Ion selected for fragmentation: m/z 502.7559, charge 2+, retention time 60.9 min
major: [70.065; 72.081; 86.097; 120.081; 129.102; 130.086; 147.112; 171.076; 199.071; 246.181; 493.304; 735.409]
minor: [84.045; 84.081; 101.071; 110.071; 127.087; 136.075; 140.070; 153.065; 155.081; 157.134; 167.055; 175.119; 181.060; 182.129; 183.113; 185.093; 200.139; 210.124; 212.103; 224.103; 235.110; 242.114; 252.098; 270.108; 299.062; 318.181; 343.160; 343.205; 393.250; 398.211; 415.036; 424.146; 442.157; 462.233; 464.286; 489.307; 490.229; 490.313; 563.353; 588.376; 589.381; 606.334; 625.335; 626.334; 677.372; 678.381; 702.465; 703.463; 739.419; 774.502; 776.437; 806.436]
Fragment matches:
| m/z | ion |
|---|---|
| 72.081 | Imm-V |
| 84.081 | Imm-K-NH3 |
| 120.081 | Imm-F |
| 129.102 | y1-H2O |
| 130.086 | y1-NH3 |
| 147.112 | y1 |
| 171.076 | a2 |
| 181.060 | b2-H2O |
| 199.071 | b2 |
| 242.114 | a3 |
| 246.181 | y2 |
| 252.098 | b3-H2O |
| 270.108 | b3 |
| 318.181 | internal-VAF |
| 343.160 | internal-AGDV |
| 393.250 | y3 |
| 424.146 | b5-H2O |
| 442.157 | b5 |
| 464.286 | y4 |
| 563.353 | y5 |
| 678.381 | y6 |
| 735.409 | y7 |
| 806.436 | y8 |
Leading candidate: [Delta:H(2)C(2)]-DGAGDVAFVK
Posterior probability: 85%
Could also be: anything else [15%]
PTMs: an acetaldehyde adduct on the N-terminus | Error: -0.2 ppm | Cleavages seen: 8 of 9 | Neutral mass: 1003.497 Da

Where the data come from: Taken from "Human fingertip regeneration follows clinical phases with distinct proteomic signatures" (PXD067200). Sample species: Homo sapiens. Recorded for this sample: material: wound fluid; clinical group: fingertip amputation wound; treatment: silicone finger cap. Digestion of the proteins employed trypsin. The instrument was Q Exactive HF.